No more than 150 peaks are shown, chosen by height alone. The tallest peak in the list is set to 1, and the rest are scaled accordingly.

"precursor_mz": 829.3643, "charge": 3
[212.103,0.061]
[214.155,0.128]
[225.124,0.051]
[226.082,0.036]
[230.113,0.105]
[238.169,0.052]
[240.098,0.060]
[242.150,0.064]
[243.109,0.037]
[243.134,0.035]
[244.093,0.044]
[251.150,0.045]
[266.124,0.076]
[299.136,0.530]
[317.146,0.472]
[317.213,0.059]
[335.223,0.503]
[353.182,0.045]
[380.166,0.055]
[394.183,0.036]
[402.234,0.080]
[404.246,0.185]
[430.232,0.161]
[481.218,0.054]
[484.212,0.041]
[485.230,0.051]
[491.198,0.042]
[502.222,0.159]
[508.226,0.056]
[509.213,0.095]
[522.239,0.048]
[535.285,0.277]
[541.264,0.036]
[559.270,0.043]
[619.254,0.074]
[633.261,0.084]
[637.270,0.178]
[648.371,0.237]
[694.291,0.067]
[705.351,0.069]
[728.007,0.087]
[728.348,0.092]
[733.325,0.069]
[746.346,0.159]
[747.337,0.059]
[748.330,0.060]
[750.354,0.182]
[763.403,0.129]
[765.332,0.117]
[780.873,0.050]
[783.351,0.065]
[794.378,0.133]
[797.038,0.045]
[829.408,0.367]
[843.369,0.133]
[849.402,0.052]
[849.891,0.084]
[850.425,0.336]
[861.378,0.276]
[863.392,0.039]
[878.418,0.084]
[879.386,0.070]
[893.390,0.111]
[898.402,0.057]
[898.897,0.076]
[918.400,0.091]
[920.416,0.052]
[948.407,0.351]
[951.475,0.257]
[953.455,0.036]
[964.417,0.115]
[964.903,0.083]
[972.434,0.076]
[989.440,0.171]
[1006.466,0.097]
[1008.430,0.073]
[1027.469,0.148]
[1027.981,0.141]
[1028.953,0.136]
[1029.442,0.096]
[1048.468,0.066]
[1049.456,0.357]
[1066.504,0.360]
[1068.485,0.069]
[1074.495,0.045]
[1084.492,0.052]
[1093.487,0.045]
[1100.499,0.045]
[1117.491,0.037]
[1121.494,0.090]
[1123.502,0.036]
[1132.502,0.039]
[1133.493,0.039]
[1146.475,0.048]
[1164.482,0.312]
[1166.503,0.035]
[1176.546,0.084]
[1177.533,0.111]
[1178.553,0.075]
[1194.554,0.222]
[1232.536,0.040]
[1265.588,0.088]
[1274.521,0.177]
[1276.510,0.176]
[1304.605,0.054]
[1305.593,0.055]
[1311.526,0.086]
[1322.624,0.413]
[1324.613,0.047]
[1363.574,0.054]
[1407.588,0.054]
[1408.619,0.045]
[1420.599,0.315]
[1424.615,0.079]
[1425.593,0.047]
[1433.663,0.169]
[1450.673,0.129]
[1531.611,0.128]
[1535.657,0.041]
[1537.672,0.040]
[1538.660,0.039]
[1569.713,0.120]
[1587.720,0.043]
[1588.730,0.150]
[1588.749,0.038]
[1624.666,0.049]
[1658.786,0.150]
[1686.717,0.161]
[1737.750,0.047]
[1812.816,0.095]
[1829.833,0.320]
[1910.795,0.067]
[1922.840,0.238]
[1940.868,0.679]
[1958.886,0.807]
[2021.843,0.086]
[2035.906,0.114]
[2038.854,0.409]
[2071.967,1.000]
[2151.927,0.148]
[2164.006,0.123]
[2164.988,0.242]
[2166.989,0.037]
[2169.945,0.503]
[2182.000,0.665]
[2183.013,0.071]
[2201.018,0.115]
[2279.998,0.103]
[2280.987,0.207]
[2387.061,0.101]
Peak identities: y2 at 238.169, y3 at 335.223, y4 at 502.222, y5 at 633.261, y6 at 746.346, y7 at 861.378, y8 at 948.407, y9 at 1049.456, y10 at 1164.482, y12 at 1363.574, y13 at 1420.599, y15(2+) at 843.369, y17(2+) at 964.417, y19 at 2169.945, b3 at 317.146, b4 at 430.232, b5 at 559.270, b9 at 1066.504, b10 at 1123.502, b11 at 1194.554, b12 at 1322.624, y3-H2O at 317.213, y4-H3PO4 at 404.246, y4-H2O at 484.212, y5-H3PO4 at 535.285, y6-H3PO4 at 648.371, y7-H3PO4 at 763.403, y8-H3PO4 at 850.425, y9-H3PO4 at 951.475, y10-H2O at 1146.475, y11-H2O at 1274.521, y12-H3PO4 at 1265.588, y14-H3PO4 at 1450.673, y15-H3PO4 at 1587.720, y15-H3PO4(2+) at 794.378, y17-H3PO4 at 1829.833, y17-NH3 at 1910.795, y18-H3PO4 at 1958.886, y18-H2O at 2038.854, y19-H3PO4 at 2071.967, y19-H2O at 2151.927, y20-H2O at 2279.998, y20-NH3 at 2280.987, b3-H2O at 299.136, b5-H2O at 541.264, b8-H2O at 920.416, b11-H2O at 1176.546, b11-NH3 at 1177.533, b12-H2O at 1304.605, b12-NH3 at 1305.593, a4 at 402.234, internal-TQ-H2O at 212.103, internal-QI-CO at 214.155, internal-IE-H2O at 225.124, internal-EN-H2O at 226.082, internal-TQ at 230.113, internal-QI at 242.150, internal-NQ at 243.109, internal-IE at 243.134, internal-EN at 244.093, internal-QH at 266.124, internal-NQH at 380.166, internal-QHQ at 394.183, internal-NQHQ at 508.226, internal-ENQH at 509.213
Likeliest peptide: STQIENQHQGAQDTSDLMS[+79.9663]PSK[+4.0251]
Est. probability: 98%
Mods: phosphorylation on S19 and a SILAC label on K22
Formula: C96H153[2H]4N30O43PS
Error: -0.8 ppm
Intensity explained: 59%
Backbone bonds with an ion: 16 of 21
Neutral mass: 2485.071 Da

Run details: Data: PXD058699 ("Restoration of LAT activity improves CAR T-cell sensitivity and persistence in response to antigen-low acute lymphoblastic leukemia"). The sample originates from Homo sapiens. The peptides result from digestion with trypsin. Note that the instrument was Q Exactive HF-X. Charge deconvolution was applied to those fragments whose charge was readable.